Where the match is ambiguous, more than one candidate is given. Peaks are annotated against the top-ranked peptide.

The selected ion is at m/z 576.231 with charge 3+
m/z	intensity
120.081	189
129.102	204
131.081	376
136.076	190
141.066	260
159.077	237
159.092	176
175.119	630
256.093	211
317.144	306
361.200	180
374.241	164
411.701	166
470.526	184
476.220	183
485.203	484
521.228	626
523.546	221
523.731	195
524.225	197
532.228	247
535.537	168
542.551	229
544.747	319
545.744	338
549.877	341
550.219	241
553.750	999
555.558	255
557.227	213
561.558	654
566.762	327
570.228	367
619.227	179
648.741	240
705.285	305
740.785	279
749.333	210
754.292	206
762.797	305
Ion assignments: 175.119 y1 +R, 361.200 y2 +W, 521.228 y3 +C[+57.0215], 485.203 y11^3, 523.546 y12^3 +D, 557.227 y13^3 +T, 159.077 b2 +GT, 141.066 b2-H2O, 256.093 b3-H2O, 131.081 a2, 570.228 parent-H2O^3, 136.076 imm Y, 159.092 imm W
Sequence: GTDIMYTGTLDC[+57.0215]WR with a calcium ion in place of two protons (+37.947 Da) (unlocalised)
Match confidence: possible
Measured neutral mass: 1725.671 Da

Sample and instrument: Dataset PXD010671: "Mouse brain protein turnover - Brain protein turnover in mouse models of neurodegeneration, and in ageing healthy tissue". In terms of species, the sample is from Mus musculus. Conditions of this sample: medium: heavy lysine (13C6-lysine) diet. Digestion of the proteins employed trypsin. Acquired on Q Exactive with HCD.